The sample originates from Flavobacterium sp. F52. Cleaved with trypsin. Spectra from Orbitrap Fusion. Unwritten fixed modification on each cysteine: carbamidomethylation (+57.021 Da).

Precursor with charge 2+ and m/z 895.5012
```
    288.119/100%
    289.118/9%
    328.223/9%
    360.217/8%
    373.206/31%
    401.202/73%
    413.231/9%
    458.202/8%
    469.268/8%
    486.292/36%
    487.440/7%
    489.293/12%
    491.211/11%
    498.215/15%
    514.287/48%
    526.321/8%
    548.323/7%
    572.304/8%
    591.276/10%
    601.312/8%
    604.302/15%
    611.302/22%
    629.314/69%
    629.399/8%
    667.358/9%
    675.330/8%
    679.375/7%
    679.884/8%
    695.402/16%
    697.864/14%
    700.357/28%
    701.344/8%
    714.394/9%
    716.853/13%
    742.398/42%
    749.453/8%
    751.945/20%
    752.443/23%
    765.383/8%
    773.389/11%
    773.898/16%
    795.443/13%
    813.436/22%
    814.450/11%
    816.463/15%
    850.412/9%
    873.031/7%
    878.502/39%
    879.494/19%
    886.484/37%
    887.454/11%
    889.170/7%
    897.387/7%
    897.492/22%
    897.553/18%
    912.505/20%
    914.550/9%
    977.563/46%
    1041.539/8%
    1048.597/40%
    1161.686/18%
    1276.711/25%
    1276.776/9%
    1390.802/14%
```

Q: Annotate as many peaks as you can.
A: 749.453 = y6, 878.502 = y7 +E, 977.563 = y8 +V, 489.293 = y8^2, 1048.597 = y9 +A, 1161.686 = y10 +L, 1276.711 = y11 +D, 695.402 = y12^2 +L, 751.945 = y13^2 +I, 816.463 = y14^2 +E, 288.119 = b3 +TGE, 401.202 = b4 +I, 514.287 = b5 +L, 629.314 = b6 +D, 742.398 = b7 +L, 813.436 = b8 +A, 912.505 = b9 +V, 1041.539 = b10 +E, 611.302 = b6-18, 373.206 = a4, 486.292 = a5, 886.484 = precursor-18^2, 491.211 = int VEFD, 752.443 = y13^2 iso1

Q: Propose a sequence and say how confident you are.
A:
1. TGEILDLAVEFDIVKK	0.99

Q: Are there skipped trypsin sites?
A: Count: 1. Location: after K15.

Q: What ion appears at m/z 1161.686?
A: m/z 1161.686 represents y10, namely the last 10 residues (LAVEFDIVKK), charge 1+.

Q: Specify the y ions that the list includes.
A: y6, y7, y8, y9, y10, y11, y12, y13 and y14.